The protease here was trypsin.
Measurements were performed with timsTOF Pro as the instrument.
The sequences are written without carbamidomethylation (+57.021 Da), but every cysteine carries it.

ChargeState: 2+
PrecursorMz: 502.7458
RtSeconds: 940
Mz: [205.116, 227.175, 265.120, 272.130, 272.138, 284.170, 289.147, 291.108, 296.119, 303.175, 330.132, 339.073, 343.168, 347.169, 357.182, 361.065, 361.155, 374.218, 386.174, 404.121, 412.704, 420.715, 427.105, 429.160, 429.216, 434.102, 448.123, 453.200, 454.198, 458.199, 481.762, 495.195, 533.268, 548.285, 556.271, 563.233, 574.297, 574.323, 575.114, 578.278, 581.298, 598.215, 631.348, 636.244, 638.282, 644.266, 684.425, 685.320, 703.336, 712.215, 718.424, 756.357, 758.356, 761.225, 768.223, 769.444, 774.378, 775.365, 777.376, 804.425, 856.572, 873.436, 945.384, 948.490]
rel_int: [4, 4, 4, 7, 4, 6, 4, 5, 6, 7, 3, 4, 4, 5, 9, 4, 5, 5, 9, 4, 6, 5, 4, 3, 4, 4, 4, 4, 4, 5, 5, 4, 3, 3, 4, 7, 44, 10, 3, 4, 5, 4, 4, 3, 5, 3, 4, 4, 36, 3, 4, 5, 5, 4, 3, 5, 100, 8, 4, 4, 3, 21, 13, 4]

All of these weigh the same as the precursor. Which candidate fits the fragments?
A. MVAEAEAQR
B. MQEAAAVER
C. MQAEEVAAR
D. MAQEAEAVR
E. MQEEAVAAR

The answer is A.

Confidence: secure
What each peak is:
774.378 → y7
574.297 → y5
703.336 → y6
873.436 → y8
357.182 → y3-NH3
303.175 → y2
374.218 → y3
756.357 → y7-H2O
343.168 → y6-H2O 2+
685.320 → y6-H2O
330.132 → int(EAE)